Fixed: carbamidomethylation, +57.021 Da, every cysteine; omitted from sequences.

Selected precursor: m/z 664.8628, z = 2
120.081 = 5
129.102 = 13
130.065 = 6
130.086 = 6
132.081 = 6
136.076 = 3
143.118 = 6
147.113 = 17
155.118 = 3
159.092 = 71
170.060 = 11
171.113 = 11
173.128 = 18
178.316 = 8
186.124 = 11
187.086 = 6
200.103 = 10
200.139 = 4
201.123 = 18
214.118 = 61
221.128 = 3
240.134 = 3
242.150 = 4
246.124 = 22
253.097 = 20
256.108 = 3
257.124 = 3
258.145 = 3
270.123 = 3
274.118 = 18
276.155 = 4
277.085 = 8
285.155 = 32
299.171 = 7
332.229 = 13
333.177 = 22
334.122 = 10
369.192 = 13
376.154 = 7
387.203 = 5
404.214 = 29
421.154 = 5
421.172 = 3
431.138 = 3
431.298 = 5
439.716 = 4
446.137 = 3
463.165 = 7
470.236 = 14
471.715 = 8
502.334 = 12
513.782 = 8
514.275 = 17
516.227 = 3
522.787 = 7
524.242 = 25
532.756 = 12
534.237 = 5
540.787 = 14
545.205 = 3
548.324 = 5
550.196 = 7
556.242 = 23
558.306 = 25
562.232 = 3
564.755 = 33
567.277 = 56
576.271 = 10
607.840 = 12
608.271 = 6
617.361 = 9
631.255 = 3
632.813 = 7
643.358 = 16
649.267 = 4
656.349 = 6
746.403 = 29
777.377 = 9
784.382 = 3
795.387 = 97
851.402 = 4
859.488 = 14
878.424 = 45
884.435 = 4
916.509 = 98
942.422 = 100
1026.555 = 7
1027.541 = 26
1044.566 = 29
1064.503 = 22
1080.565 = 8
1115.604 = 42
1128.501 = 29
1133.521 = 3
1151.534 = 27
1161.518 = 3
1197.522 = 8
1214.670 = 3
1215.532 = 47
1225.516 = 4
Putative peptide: [Carbamyl]-AVAQGIEDAVGKK
Certainty: 80%
Alternatives: none of these, 20%
Measured neutral mass: 1327.711 Da
Matched peaks: 129.102: y1-H2O, 130.086: y1-NH3, 147.113: y1, 186.124: a2, 214.118: b2, 257.124: internal AQG, 285.155: b3, 299.171: internal VAQ, 332.229: y3, 431.298: y4, 470.236: b5, 502.334: y5, 513.782: y10-H2O++, 514.275: y10-NH3++, 522.787: y10++, 558.306: y11++, 607.840: y12++, 617.361: y6, 656.349: p-NH3++, 746.403: y7, 859.488: y8, 916.509: y9, 1026.555: y10-H2O, 1027.541: y10-NH3, 1044.566: y10, 1115.604: y11, 1214.670: y12

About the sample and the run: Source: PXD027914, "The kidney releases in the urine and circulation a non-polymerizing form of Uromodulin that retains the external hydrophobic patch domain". Experimental condition: organism: Homo sapiens; method: Orbitrap Fusion Lumos, trypsin digest, EThcD. Proteolysis was carried out with trypsin. For these spectra the fragmentation method was HCD.